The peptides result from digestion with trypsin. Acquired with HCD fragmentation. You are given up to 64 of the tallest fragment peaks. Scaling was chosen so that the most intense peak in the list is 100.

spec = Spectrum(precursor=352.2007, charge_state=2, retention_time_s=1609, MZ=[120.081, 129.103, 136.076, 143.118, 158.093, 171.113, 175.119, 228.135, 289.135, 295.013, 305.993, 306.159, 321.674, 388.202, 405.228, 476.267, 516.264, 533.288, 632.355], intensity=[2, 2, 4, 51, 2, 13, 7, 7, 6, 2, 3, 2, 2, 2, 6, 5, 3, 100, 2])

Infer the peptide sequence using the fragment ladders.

The precursor ion (m/z 352.2007, charge 2+) has a neutral mass of 702.387 Da.

Reading from the C-terminal end, the y series starts at water plus a proton (19.018):
y1 175.119: +156.101 = R
y2 306.159: +131.040 = M
y3 405.228: +99.069 = V
y4 476.267: +71.039 = A
y5 533.288: +57.021 = G
y6 632.355: +99.067 = V
Subtracting the last y ion from MH+: 71.04 = A

b series (read from the N-terminus; start 1.007, a proton):
b2 171.113: +170.106 = possibly A + V, or G + L/I (order not shown)
b3 228.135: +57.022 = G

So the match is AVGAVMR, and its mass works out to 702.385 Da.

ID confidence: confident
Ions assigned: a_2 at 143.12, y_1-NH3 at 158.09, b_2 at 171.11, y_1 at 175.12, b_3 at 228.14, y_2-NH3 at 289.14, y_2 at 306.16, y_3-NH3 at 388.20, y_3 at 405.23, y_4 at 476.27, y_5-NH3 at 516.26, y_5 at 533.29, y_6 at 632.36